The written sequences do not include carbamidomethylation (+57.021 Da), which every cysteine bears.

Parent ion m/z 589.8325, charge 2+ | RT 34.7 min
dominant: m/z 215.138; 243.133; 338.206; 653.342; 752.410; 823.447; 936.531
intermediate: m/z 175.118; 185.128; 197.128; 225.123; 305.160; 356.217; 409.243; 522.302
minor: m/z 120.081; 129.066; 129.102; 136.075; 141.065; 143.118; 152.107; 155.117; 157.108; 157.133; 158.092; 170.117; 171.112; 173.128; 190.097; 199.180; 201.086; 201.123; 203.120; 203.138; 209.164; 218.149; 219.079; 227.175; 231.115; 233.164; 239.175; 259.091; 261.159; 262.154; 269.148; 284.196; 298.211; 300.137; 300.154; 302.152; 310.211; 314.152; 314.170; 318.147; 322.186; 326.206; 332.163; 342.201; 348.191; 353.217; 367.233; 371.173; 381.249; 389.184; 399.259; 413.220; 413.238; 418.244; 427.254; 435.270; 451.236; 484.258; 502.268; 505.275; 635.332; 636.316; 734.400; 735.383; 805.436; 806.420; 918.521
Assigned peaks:
- 120.081: imm(F)
- 143.118: AV-CO internal
- 157.108: y(1)-H2O
- 157.133: LA-CO internal
- 158.092: y(1)-NH3
- 171.112: AV internal
- 173.128: SL-CO internal
- 175.118: y(1)
- 185.128: LA internal
- 199.180: LL-CO internal
- 201.123: SL internal
- 203.120: VM-CO internal
- 215.138: a(2)
- 219.079: MS internal
- 225.123: b(2)-H2O
- 227.175: LL internal
- 231.115: VM internal
- 233.164: LF-CO internal
- 243.133: b(2)
- 261.159: LF internal
- 284.196: LAV internal
- 298.211: LLA internal
- 300.137: VMS-H2O internal
- 302.152: AVM internal
- 305.160: y(2)-NH3
- 314.152: MSL-H2O internal
- 318.147: VMS internal
- 322.186: y(2)
- 332.163: MSL internal
- 338.206: b(3)-H2O
- 348.191: SLF internal
- 356.217: b(3)
- 389.184: AVMS internal
- 399.259: a(4)
- 409.243: b(4)-H2O
- 418.244: y(3)-NH3
- 427.254: b(4)
- 435.270: y(3)
- 505.275: y(4)-NH3
- 522.302: y(4)
- 635.332: y(5)-H2O
- 636.316: y(5)-NH3
- 653.342: y(5)
- 734.400: y(6)-H2O
- 735.383: y(6)-NH3
- 752.410: y(6)
- 805.436: y(7)-H2O
- 806.420: y(7)-NH3
- 823.447: y(7)
- 918.521: y(8)-H2O
- 936.531: y(8)
Rank 1: ELLAVMSLFR
Chance of being right: 99%
Other candidates: none in contention
PTMs: none
Elemental formula: C54H91N13O14S
Calculated monoisotopic mass: 1177.6529 Da
Explained intensity: 88%
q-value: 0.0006
Source protein: Nitrite oxidoreductase subunit B (narH, Q1PZD5)
Protein positions: 337-346
Observed mass: 1177.650 Da
Order not fixed by the main ion series: E1-L2

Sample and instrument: The study covers Candidatus Kuenenia stuttgartensis and Candidatus Brocadia sapporoensis. The proteins had been digested by trypsin. Fragmentation was carried out by HCD, with Q Exactive as the instrument.